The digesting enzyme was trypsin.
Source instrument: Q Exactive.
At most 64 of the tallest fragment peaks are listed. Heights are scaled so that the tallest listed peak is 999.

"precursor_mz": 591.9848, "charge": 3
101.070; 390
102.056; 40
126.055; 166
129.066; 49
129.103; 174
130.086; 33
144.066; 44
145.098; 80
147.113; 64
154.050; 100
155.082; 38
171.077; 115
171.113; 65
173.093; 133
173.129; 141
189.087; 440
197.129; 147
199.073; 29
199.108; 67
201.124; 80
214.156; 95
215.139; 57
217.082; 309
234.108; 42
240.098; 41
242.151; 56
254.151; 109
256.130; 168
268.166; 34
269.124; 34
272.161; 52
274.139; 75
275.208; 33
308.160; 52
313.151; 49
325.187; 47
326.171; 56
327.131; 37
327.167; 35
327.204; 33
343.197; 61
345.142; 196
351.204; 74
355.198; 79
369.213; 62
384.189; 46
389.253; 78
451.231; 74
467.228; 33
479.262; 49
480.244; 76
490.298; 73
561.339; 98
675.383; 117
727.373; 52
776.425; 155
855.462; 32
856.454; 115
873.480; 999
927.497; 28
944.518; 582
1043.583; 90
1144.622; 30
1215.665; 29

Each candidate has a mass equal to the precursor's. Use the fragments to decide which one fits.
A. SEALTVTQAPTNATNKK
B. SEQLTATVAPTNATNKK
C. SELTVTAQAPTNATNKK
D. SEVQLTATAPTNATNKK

B
Counting the matched b and y ions gives 10 for A, 14 for B, 10 for C and 10 for D.

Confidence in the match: 99%
Interpreted peaks: imm. Q at 101.07, imm. E at 102.06, y1-H2O at 129.10, y1-NH3 at 130.09, TA-CO internal at 145.10, y1 at 147.11, TA-H2O internal at 155.08, VA internal at 171.11, TA internal at 173.09, TV-CO internal at 173.13, a2 at 189.09, LT-H2O internal at 197.13, b2-H2O at 199.07, PT internal at 199.11, TV internal at 201.12, QL-CO internal at 214.16, LT internal at 215.14, b2 at 217.08, QL internal at 242.15, TAT-H2O internal at 256.13, VAP internal at 268.17, y5-H2O++ at 272.16, TAT internal at 274.14, y2 at 275.21, PTN internal at 313.15, QLT-H2O internal at 325.19, b3-H2O at 327.13, QLT internal at 343.20, b3 at 345.14, TVAP internal at 369.21, APTN internal at 384.19, y3 at 389.25, y4 at 490.30, y5 at 561.34, y6 at 675.38, y7 at 776.43, y8-H2O at 855.46, y8-NH3 at 856.45, y8 at 873.48, y9-NH3 at 927.50, y9 at 944.52, y10 at 1043.58, y11 at 1144.62, y12 at 1215.67